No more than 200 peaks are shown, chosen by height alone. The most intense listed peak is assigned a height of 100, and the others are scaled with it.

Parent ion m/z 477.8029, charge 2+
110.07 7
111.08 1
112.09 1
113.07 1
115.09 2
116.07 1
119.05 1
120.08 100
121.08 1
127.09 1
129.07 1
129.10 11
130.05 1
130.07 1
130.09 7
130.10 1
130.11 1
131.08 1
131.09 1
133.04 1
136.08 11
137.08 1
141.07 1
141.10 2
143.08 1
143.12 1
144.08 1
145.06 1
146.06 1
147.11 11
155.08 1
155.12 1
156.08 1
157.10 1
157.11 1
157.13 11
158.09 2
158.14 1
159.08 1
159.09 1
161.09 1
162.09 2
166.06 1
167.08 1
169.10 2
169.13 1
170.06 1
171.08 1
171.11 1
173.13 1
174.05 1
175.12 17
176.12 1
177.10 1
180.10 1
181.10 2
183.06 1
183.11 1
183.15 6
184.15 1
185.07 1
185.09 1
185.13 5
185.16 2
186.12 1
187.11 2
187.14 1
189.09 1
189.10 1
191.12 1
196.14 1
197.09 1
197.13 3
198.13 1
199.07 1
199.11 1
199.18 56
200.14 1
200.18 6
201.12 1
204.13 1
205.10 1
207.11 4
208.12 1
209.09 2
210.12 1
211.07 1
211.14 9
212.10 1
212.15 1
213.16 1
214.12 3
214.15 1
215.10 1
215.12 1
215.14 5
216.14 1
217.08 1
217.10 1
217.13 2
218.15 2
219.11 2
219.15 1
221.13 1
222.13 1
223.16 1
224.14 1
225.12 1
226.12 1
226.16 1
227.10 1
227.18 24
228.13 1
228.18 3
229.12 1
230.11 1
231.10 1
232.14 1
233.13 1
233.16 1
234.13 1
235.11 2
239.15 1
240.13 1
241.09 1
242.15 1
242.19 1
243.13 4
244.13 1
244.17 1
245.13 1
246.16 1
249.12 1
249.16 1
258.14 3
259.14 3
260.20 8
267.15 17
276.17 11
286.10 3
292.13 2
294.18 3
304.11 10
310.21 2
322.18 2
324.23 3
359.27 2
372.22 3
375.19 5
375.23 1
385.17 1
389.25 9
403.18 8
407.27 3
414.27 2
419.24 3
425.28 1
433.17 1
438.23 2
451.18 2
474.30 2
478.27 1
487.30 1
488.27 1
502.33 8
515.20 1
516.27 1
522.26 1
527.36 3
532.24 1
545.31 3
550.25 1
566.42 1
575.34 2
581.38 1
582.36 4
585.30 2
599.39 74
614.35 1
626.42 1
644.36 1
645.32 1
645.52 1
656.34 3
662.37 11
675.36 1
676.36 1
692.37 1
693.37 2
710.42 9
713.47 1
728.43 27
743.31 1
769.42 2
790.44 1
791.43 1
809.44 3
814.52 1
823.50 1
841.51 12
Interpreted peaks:
175.12: y(1) +R
276.17: y(2) +T
389.25: y(3) +I
502.33: y(4) +L
599.39: y(5) +P
728.43: y(6) +E
841.51: y(7) +L
227.18: b(2) +IL
157.11: y(1)-H2O
158.09: y(1)-NH3
259.14: y(2)-NH3
372.22: y(3)-NH3
581.38: y(5)-H2O
582.36: y(5)-NH3
710.42: y(6)-H2O
823.50: y(7)-H2O
199.18: a(2)
183.15: int(PL-CO)
187.14: int(IT-CO)
197.13: int(IT-H2O)
199.11: int(EP-CO)
211.14: int(PL)
215.14: int(IT)
225.12: int(LE-H2O)
227.10: int(EP)
243.13: int(LE)
324.23: int(PLI)
425.28: int(PLIT)
112.09: Imm-R-NH3
176.12: y(1) isotope
184.15: int(PL-CO) isotope
200.18: a(2) isotope
212.15: int(PL) isotope
228.18: b(2) isotope
Best hit: ILEPLITR, probability 0.99
Theoretical neutral mass: 953.5910 Da
Backbone bonds with an ion: 7 of 7
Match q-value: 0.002
Specificity: one end was not made by the enzyme
Order not fixed by the main ion series: none

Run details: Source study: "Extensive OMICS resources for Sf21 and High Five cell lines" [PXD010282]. Organisms in this study: Spodoptera frugiperda and Trichoplusia ni. Experimental condition: strain: Sf21; material: cells; extract: tryptic peptides, high pH reversed-phase prefractionated; method: MaxQuant Andromeda peak list, HCD FTMS. Digestion enzyme: trypsin. These are deconvoluted peaks, so an ion of higher charge, the precursor included, can appear at its 1+ m/z.